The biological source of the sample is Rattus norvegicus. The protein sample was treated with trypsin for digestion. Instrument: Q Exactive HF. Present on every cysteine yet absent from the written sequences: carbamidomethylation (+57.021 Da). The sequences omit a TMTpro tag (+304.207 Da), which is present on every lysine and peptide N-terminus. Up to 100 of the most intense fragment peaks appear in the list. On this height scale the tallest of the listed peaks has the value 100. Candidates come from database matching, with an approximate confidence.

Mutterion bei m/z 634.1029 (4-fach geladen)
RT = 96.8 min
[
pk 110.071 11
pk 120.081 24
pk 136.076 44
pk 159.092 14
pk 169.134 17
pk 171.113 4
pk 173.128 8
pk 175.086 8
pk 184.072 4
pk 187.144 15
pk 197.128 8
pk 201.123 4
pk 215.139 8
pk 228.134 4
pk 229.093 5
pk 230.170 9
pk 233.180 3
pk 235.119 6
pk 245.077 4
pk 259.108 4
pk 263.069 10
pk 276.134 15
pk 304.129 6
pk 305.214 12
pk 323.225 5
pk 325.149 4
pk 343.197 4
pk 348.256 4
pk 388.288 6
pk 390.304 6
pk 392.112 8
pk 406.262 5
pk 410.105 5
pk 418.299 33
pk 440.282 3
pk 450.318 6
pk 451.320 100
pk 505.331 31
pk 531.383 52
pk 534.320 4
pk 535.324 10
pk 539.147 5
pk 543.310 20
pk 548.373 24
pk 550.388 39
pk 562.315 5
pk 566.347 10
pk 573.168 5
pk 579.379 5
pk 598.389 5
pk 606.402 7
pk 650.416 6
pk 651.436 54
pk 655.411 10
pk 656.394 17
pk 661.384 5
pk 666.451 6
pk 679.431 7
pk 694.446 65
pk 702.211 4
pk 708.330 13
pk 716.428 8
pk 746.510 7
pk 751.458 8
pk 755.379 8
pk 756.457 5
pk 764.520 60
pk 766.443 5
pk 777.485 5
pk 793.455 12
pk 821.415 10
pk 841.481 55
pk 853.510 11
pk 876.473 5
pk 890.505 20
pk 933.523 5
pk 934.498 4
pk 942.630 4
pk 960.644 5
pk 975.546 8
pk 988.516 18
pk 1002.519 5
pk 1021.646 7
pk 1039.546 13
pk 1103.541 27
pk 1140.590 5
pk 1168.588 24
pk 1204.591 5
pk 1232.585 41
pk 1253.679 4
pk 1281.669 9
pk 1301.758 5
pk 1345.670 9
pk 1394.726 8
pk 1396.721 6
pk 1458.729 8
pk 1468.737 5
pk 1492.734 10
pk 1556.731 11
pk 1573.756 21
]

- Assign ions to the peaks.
  y1+ +K = 451.320; y2+ +V = 550.388; y3+ +T = 651.436; y4+ +L = 764.520; y6+ +PV = 960.644; b1+ +I = 418.299; b2+ +L = 531.383; b3+ +Y = 694.446; b4+ +M(ox) = 841.481; b5+ +M(ox) = 988.516; b6+ +D = 1103.541; b7+ +E = 1232.585; b8+ +I = 1345.670; b10+ +NN = 1573.756; y4-H2O+ = 746.510; y6-H2O+ = 942.630; b4-CH4SO+ = 777.485; b6-CH4SO+ = 1039.546; b7-CH4SO+ = 1168.588; b8-CH4SO+ = 1281.669; b10-NH3+ = 1556.731; a1+ = 390.304; a3+ = 666.451; a7+ = 1204.591; int. PV-CO = 169.134; int. TV-CO = 173.128; int. LT-CO = 187.144; int. PV = 197.128; int. TV = 201.123; int. LT = 215.139; int. IN = 228.134; int. NN = 229.093; int. DE = 245.077; int. M(ox)D = 263.069; int. M(ox)DE = 392.112; int. M(ox)M(ox)D = 410.105; int. M(ox)M(ox)DE = 539.147; int. YM(ox)M(ox)D = 573.168; imm(Y) = 136.076; cleaved tag = 305.214

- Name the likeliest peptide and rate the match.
  ILYM(ox)M(ox)DEINNPVLTVK 0.99

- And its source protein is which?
  Cytochrome c oxidase subunit 2 (Mt-co2, P00406), residues 83 to 98 (not unique: other genes encoding it, 1).